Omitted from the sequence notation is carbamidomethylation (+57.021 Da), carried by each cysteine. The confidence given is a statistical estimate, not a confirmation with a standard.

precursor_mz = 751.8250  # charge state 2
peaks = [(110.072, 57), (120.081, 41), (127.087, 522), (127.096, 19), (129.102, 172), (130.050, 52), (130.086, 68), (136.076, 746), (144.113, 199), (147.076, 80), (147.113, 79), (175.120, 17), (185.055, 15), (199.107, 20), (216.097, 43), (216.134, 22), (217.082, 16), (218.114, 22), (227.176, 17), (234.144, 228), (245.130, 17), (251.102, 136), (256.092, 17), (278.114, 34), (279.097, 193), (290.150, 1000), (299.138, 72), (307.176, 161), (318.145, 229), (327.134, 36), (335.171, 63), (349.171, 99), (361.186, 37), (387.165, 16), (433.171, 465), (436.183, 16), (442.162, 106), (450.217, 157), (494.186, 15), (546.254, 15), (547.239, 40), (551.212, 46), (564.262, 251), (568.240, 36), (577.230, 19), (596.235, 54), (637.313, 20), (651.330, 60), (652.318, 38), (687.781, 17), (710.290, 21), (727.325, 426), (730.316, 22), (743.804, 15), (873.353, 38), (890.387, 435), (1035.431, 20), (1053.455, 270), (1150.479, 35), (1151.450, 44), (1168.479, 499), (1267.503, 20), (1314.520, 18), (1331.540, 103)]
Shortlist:
* [Carbamyl]-KYDYYYNTDSK (0.85)
* K[Carbamyl]YDYYYNTDSK (0.15)
Calculated mass: 1501.6361 Da
Precursor error: -0.5 ppm
Explained intensity: 70%
Bonds covered: 10 of 10
Source protein: Ras GTPase-activating-like protein IQGAP2 (IQGAP2, Q13576)
Residues: 608-618
Protein's organism: Homo sapiens
Measured neutral mass: 1501.635 Da
What each peak is under the best match:
* 129.102 = y1-H2O
* 130.086 = y1-NH3
* 136.076 = imm(Y)
* 144.113 = a1
* 147.113 = y1
* 216.097 = int. NT
* 216.134 = y2-H2O
* 217.082 = int. TD
* 234.144 = y2
* 251.102 = int. YD-CO
* 278.114 = int. YN
* 279.097 = int. YD
* 299.138 = int. YY-CO
* 307.176 = a2
* 318.145 = b2-NH3
* 327.134 = int. YY
* 335.171 = b2
* 349.171 = y3
* 433.171 = b3-NH3
* 442.162 = int. YDY
* 450.217 = y4
* 494.186 = int. YNTD
* 546.254 = y5-H2O
* 547.239 = y5-NH3
* 564.262 = y5
* 596.235 = b4-NH3
* 727.325 = y6
* 873.353 = y7-NH3
* 890.387 = y7
* 1053.455 = y8
* 1151.450 = y9-NH3
* 1168.479 = y9
* 1314.520 = y10-NH3
* 1331.540 = y10

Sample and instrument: Organism of origin: Homo sapiens. Experimental condition: strain: LoVo. Cleaved with trypsin. The experiment used HCD for fragmentation.